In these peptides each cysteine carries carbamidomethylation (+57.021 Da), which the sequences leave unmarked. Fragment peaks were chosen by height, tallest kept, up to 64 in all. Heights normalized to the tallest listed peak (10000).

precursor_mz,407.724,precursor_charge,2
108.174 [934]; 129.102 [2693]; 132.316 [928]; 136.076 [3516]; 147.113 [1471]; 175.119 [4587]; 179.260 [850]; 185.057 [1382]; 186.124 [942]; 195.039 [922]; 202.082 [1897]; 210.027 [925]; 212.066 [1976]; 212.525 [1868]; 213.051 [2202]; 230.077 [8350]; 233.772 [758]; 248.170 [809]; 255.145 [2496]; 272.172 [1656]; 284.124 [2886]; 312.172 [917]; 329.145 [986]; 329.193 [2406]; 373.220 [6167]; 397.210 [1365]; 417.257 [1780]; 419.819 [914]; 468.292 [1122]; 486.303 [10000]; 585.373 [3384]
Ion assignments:
175.119 y1
202.082 a2
212.066 b2-H2O
213.051 b2-NH3
230.077 b2
255.145 y2-NH3
272.172 y2
329.145 b3
373.220 y3
468.292 y4-H2O
486.303 y4
585.373 y5
Leading candidate: DNVITPR (0.99)
Modified residues: none
Chemical formula: C34H59N11O12
Theoretical neutral mass: 813.4345 Da
Matched intensity: 61%
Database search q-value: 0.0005
Precursor neutral mass: 813.433 Da

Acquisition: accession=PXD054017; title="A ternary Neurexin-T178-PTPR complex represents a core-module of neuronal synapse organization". Organisms in this study: Mus musculus and Rattus norvegicus. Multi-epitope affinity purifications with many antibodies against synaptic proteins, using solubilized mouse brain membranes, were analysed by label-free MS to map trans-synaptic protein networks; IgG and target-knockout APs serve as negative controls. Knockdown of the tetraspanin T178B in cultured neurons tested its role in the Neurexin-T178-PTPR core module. The sample was digested using trypsin.